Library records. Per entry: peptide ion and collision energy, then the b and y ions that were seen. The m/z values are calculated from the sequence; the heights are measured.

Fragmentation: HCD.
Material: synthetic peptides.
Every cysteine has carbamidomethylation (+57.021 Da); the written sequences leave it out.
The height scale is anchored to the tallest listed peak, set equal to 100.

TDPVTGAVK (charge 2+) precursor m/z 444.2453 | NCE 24
m_z=147.113 y=2 ann=y1
m_z=217.082 y=20 ann=b2
m_z=246.181 y=1 ann=y2
m_z=314.135 y=1 ann=b3
m_z=317.218 y=1 ann=y3
m_z=336.208 y=100 ann=y7++
m_z=374.240 y=1 ann=y4
m_z=393.721 y=2 ann=y8++
m_z=413.203 y=1 ann=b4
m_z=475.287 y=10 ann=y5
m_z=574.356 y=5 ann=y6
m_z=642.309 y=1 ann=b7
m_z=671.409 y=49 ann=y7
m_z=786.436 y=1 ann=y8

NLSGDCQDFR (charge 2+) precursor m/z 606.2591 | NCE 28
m_z=175.119 y=4 ann=y1
m_z=228.134 y=27 ann=b2
m_z=315.166 y=5 ann=b3
m_z=322.187 y=17 ann=y2
m_z=363.155 y=2 ann=y5++
m_z=372.188 y=1 ann=b4
m_z=420.669 y=1 ann=y6++
m_z=437.214 y=4 ann=y3
m_z=449.180 y=1 ann=y7++
m_z=487.215 y=1 ann=b5
m_z=492.696 y=6 ann=y8++
m_z=549.238 y=3 ann=y9++
m_z=565.273 y=4 ann=y4
m_z=725.304 y=12 ann=y5
m_z=840.331 y=6 ann=y6
m_z=890.331 y=1 ann=b8
m_z=897.352 y=34 ann=y7
m_z=984.384 y=100 ann=y8
m_z=1097.468 y=1 ann=y9

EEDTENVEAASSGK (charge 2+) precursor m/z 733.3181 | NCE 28
m_z=147.113 y=3 ann=y1
m_z=204.134 y=10 ann=y2
m_z=259.092 y=24 ann=b2
m_z=291.166 y=23 ann=y3
m_z=374.119 y=8 ann=b3
m_z=378.198 y=44 ann=y4
m_z=449.235 y=33 ann=y5
m_z=475.167 y=8 ann=b4
m_z=520.273 y=51 ann=y6
m_z=546.762 y=4 ann=y11++
m_z=649.315 y=100 ann=y7
m_z=718.253 y=5 ann=b6
m_z=748.384 y=38 ann=y8
m_z=817.321 y=7 ann=b7
m_z=862.427 y=79 ann=y9
m_z=946.364 y=3 ann=b8
m_z=991.469 y=36 ann=y10
m_z=1017.401 y=2 ann=b9
m_z=1088.438 y=2 ann=b10
m_z=1092.517 y=22 ann=y11
m_z=1207.544 y=41 ann=y12

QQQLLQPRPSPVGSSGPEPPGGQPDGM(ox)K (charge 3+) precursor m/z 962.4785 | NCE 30
m_z=147.113 y=4 ann=y1
m_z=257.124 y=27 ann=b2
m_z=351.170 y=21 ann=y3
m_z=385.183 y=14 ann=b3
m_z=451.705 y=5 ann=y9++
m_z=498.267 y=9 ann=b4
m_z=500.232 y=100 ann=y10++
m_z=563.249 y=38 ann=y5
m_z=611.351 y=7 ann=b5
m_z=613.280 y=5 ann=y12++
m_z=641.790 y=8 ann=y13++
m_z=739.410 y=5 ann=b6
m_z=748.329 y=5 ann=y7
m_z=805.351 y=8 ann=y8
m_z=855.394 y=4 ann=y18++
m_z=902.404 y=24 ann=y9
m_z=992.564 y=4 ann=b8
m_z=999.456 y=84 ann=y10
m_z=1074.013 y=41 ann=y22++
m_z=1098.064 y=7 ann=b22++
m_z=1138.042 y=15 ann=y23++
m_z=1176.648 y=3 ann=b10
m_z=1194.584 y=15 ann=y24++
m_z=1225.552 y=9 ann=y12
m_z=1251.126 y=9 ann=y25++
m_z=1282.573 y=6 ann=y13
m_z=1315.156 y=13 ann=y26++
m_z=1660.877 y=3 ann=b16

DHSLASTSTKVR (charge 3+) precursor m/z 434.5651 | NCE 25
m_z=175.119 y=12 ann=y1
m_z=252.169 y=6 ann=y4++
m_z=253.093 y=61 ann=b2
m_z=274.187 y=9 ann=y2
m_z=295.685 y=13 ann=y5++
m_z=340.125 y=8 ann=b3
m_z=346.208 y=12 ann=y6++
m_z=389.725 y=12 ann=y7++
m_z=402.282 y=14 ann=y3
m_z=425.243 y=22 ann=y8++
m_z=453.209 y=5 ann=b4
m_z=481.785 y=16 ann=y9++
m_z=503.330 y=24 ann=y4
m_z=524.246 y=12 ann=b5
m_z=525.301 y=100 ann=y10++
m_z=590.362 y=28 ann=y5
m_z=593.831 y=14 ann=y11++
m_z=611.278 y=8 ann=b6
m_z=691.410 y=7 ann=y6
m_z=712.326 y=2 ann=b7
m_z=778.442 y=12 ann=y7
m_z=849.479 y=9 ann=y8

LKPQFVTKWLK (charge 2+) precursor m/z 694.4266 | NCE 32
m_z=147.113 y=13 ann=y1
m_z=242.186 y=14 ann=b2
m_z=260.197 y=8 ann=y2
m_z=446.276 y=8 ann=y3
m_z=461.281 y=1 ann=y7++
m_z=525.311 y=3 ann=y8++
m_z=564.832 y=5 ann=b9++
m_z=573.837 y=100 ann=y9++
m_z=614.366 y=1 ann=b5
m_z=621.374 y=1 ann=b10++
m_z=637.885 y=10 ann=y10++
m_z=675.419 y=12 ann=y5
m_z=713.434 y=1 ann=b6
m_z=774.487 y=10 ann=y6
m_z=814.482 y=1 ann=b7
m_z=921.556 y=29 ann=y7
m_z=1049.614 y=6 ann=y8
m_z=1128.656 y=3 ann=b9
m_z=1146.667 y=44 ann=y9
m_z=1241.740 y=1 ann=b10

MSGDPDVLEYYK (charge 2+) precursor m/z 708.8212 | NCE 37
m_z=147.113 y=82 ann=y1
m_z=219.080 y=100 ann=b2
m_z=276.101 y=18 ann=b3
m_z=310.176 y=83 ann=y2
m_z=391.128 y=40 ann=b4
m_z=473.239 y=96 ann=y3
m_z=513.761 y=28 ann=y8++
m_z=602.282 y=67 ann=y4
m_z=702.276 y=2 ann=b7
m_z=715.366 y=61 ann=y5
m_z=814.435 y=38 ann=y6
m_z=929.461 y=31 ann=y7
m_z=1026.514 y=81 ann=y8
m_z=1141.541 y=3 ann=y9
m_z=1198.563 y=9 ann=y10
m_z=1285.595 y=13 ann=y11

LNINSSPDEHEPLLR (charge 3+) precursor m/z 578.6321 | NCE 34
m_z=175.119 y=35 ann=y1
m_z=228.134 y=97 ann=b2
m_z=288.203 y=3 ann=y2
m_z=341.218 y=4 ann=b3
m_z=382.724 y=11 ann=y6++
m_z=447.246 y=12 ann=y7++
m_z=498.340 y=73 ann=y4
m_z=504.759 y=9 ann=y8++
m_z=553.285 y=100 ann=y9++
m_z=596.801 y=38 ann=y10++
m_z=627.382 y=35 ann=y5
m_z=640.318 y=30 ann=y11++
m_z=697.339 y=32 ann=y12++
m_z=753.881 y=15 ann=y13++
m_z=764.441 y=31 ann=y6
m_z=893.484 y=21 ann=y7
m_z=1008.511 y=14 ann=y8
m_z=1105.564 y=48 ann=y9
m_z=1192.596 y=5 ann=y10
m_z=1279.628 y=7 ann=y11

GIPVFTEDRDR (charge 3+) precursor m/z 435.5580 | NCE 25
m_z=171.113 y=6 ann=b2
m_z=175.119 y=3 ann=y1
m_z=223.627 y=1 ann=y3++
m_z=281.141 y=5 ann=y4++
m_z=396.186 y=2 ann=y6++
m_z=446.247 y=1 ann=y3
m_z=469.720 y=42 ann=y7++
m_z=519.254 y=21 ann=y8++
m_z=561.274 y=1 ann=y4
m_z=567.781 y=100 ann=y9++
m_z=690.317 y=1 ann=y5
m_z=938.433 y=1 ann=y7

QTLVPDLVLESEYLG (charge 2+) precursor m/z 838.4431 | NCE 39
m_z=189.123 y=100 ann=y2
m_z=230.114 y=92 ann=b2
m_z=343.198 y=80 ann=b3
m_z=442.266 y=50 ann=b4
m_z=767.430 y=72 ann=b7
m_z=866.498 y=54 ann=b8

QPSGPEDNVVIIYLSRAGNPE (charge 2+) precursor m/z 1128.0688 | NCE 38
m_z=226.119 y=8 ann=b2
m_z=245.113 y=53 ann=y2
m_z=313.151 y=3 ann=b3
m_z=359.156 y=3 ann=y3
m_z=596.267 y=2 ann=b6
m_z=643.316 y=11 ann=y6
m_z=730.348 y=25 ann=y7
m_z=843.432 y=29 ann=y8
m_z=1006.495 y=72 ann=y9
m_z=1054.542 y=4 ann=b20++
m_z=1119.579 y=100 ann=y10
m_z=1232.663 y=87 ann=y11
m_z=1331.732 y=84 ann=y12
m_z=1430.800 y=23 ann=y13
m_z=1544.843 y=35 ann=y14
m_z=1659.870 y=18 ann=y15
m_z=1788.913 y=3 ann=y16
m_z=1885.965 y=6 ann=y17
m_z=1942.987 y=3 ann=y18

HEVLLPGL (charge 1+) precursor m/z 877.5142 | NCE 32
m_z=267.109 y=66 ann=b2
m_z=286.176 y=18 ann=y3
m_z=366.177 y=70 ann=b3
m_z=399.260 y=4 ann=y4
m_z=479.261 y=100 ann=b4
m_z=592.345 y=41 ann=b5

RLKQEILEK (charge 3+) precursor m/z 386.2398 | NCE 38
m_z=147.113 y=93 ann=y1
m_z=199.647 y=4 ann=b3++
m_z=263.677 y=15 ann=b4++
m_z=270.192 y=100 ann=b2
m_z=276.155 y=47 ann=y2
m_z=328.198 y=20 ann=b5++
m_z=384.740 y=6 ann=b6++
m_z=389.239 y=48 ann=y3
m_z=398.287 y=95 ann=b3
m_z=502.324 y=10 ann=y4
m_z=526.346 y=31 ann=b4
m_z=631.366 y=5 ann=y5
m_z=655.389 y=64 ann=b5
m_z=768.473 y=14 ann=b6